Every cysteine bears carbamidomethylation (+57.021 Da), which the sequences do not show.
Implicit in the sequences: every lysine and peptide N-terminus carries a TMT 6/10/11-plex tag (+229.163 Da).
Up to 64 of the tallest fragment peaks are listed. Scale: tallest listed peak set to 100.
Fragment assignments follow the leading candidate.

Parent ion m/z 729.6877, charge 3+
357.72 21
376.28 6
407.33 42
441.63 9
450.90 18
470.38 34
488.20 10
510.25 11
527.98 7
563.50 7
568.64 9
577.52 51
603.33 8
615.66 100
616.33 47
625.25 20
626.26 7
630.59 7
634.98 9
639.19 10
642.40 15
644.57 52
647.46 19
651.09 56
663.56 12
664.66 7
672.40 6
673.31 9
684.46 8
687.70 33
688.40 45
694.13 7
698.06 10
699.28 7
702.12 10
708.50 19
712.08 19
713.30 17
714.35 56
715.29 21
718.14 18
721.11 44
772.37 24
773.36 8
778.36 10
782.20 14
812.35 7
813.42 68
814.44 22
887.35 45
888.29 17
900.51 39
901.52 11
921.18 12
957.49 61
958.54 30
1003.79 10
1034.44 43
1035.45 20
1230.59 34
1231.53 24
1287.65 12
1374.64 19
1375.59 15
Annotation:
* 510.25 = y4
* 625.25 = y5
* 772.37 = y6
* 887.35 = y7
* 1034.44 = y8
* 1230.59 = y10
* 615.66 = y10^2
* 1287.65 = y11
* 644.57 = y11^2
* 1374.64 = y12
* 687.70 = y12^2
* 714.35 = b5
* 357.72 = b5^2
* 813.42 = b6
* 900.51 = b7
* 450.90 = b7^2
* 957.49 = b8
* 527.98 = b9^2
* 577.52 = b10^2
* 651.09 = b11^2
* 708.50 = b12^2
* 782.20 = b13^2
* 921.18 = b15^2
* 626.26 = y5+i
* 715.29 = b5+i
* 773.36 = y6+i
* 814.44 = b6+i
* 888.29 = y7+i
* 901.52 = b7+i
* 958.54 = b8+i
* 1035.45 = y8+i
* 1231.53 = y10+i
* 1375.59 = y12+i
Likeliest peptide: N(+0.98)GVNVVSGPVFDFDYDGR 75%; NGVN(+0.98)VVSGPVFDFDYDGR 20%
Too few site-determining ions to place the modification firmly.
Neutral mass: 2186.041 Da

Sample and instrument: The biological material was derived from Rattus norvegicus. Sample details: strain: Han Wistar (RjHan:WI); time: 12 weeks on diet; diet: CDAA and CSAA animals mixed in one TMT plex. Cleaved with trypsin. The instrument was Orbitrap Fusion Lumos, and the fragmentation method was CID. Fragment masses are of low resolution, good to about 0.5 m/z.